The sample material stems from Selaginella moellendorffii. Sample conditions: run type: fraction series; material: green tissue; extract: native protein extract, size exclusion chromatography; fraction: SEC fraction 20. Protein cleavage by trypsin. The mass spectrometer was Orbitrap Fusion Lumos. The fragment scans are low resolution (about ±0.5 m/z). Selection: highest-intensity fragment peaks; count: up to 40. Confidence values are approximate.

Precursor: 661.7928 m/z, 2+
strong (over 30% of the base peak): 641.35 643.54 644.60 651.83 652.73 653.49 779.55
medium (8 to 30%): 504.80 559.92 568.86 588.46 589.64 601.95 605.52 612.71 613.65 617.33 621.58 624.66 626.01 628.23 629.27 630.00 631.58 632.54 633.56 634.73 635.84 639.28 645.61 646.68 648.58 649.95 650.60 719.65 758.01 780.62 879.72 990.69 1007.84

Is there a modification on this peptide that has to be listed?
Yes, oxidation on M6.

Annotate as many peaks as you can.
y6 = 632.54, p-H2O²⁺ = 652.73, y7 = 779.55, y7 isotope = 780.62, b9 or y9-NH3 = 990.69

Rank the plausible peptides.
GEEEVM[Oxidation]GEIADK (confidence 99%)

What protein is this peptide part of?
BURP domain-containing protein (SELMODRAFT_440226, D8R9B6), residues 18 to 29; the same sequence is also encoded elsewhere (other genes: 1).

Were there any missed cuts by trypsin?
Count: 0.

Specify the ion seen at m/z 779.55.
The peak at m/z 779.55 is assigned to y7, which represents the last 7 residues (MGEIADK), charge 1+.

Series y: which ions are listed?
y6 and y7.